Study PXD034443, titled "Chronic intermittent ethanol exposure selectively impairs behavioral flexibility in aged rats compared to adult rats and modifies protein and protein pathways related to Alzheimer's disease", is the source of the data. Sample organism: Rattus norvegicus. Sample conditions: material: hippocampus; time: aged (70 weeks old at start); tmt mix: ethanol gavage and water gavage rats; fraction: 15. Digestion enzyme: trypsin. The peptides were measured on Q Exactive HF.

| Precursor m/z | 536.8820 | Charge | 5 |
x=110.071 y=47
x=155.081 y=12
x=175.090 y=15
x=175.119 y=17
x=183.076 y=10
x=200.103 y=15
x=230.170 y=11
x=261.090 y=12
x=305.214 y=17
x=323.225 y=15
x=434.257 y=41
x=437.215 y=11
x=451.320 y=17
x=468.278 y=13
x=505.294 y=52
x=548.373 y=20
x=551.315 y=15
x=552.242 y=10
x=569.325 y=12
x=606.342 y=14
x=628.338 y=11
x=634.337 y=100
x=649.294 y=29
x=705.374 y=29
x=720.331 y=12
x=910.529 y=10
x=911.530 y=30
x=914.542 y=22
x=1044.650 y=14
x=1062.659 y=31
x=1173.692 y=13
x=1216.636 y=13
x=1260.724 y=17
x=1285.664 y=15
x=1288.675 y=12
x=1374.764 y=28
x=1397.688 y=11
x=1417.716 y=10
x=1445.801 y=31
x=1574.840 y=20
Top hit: [TMTpro]-EAEAQAAMEANSEGSLT[Dehydrated]RPK[TMTpro]
Certainty: 0.30
Next best: [TMTpro]-EAEAQAAMEANSEGS[Dehydrated]LTRPK[TMTpro], 0.25; [TMTpro]-EAEAQAAMEANSE[Dehydrated]GSLTRPK[TMTpro], 0.15; [TMTpro]-EAEAQAAMEANS[Dehydrated]EGSLTRPK[TMTpro], 0.15
Protein: Complexin-1 (Cplx1, P63041) | Taxon: Rattus norvegicus
Fragment annotation (top candidate): 634.34 is b3 | 505.29 is b2 | 434.26 is b1 | 1445.80 is y11 | 705.37 is b4 | 1374.76 is y10 | 1574.84 is y12 | 548.37 is y2 | 451.32 is y1 | 305.21 is intact tag | 1260.72 is y9 | 200.10 is internal-AQ | 1044.65 is y7 | 606.34 is a3 | 1173.69 is y8 | 261.09 is internal-ME